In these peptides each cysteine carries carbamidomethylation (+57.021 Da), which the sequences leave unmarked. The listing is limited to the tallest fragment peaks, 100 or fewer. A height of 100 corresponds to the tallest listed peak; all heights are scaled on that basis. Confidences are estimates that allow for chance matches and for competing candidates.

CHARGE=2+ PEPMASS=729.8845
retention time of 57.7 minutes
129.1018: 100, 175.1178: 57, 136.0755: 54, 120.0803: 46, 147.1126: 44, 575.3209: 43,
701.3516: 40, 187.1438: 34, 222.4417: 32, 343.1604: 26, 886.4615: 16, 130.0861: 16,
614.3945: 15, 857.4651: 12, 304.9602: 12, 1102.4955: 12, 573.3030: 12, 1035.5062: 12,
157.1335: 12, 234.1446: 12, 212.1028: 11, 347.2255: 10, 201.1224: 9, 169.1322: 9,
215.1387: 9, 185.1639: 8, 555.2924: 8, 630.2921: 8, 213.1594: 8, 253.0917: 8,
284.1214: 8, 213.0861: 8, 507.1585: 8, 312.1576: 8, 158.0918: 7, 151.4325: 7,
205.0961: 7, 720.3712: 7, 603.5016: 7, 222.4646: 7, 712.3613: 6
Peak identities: 147.1126 -> y1 +K, 234.1446 -> y2 +S, 347.2255 -> y3 +L, 575.3209 -> y5 +PM, 886.4615 -> y8 +PVD, 573.3030 -> b5, 129.1018 -> y1-H2O, 130.0861 -> y1-NH3, 555.2924 -> b5-H2O
Candidates, best first:
1. KMAELPVDPMLSK - 90%
Molecular formula: C64H111N15O19S2; Precursor mass error: -5.3 ppm; Matched intensity: 34%; Bonds covered: 5 of 12; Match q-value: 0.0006; Order taken from the database: K1-L5, P6-D8, P9-M10

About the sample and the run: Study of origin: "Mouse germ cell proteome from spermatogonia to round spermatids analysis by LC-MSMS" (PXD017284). Sample: Mus musculus. Conditions of this sample: material: male germ cells; fraction: fraction 3. Proteins were subjected to digestion with trypsin. Acquisition: HCD on Q Exactive HF.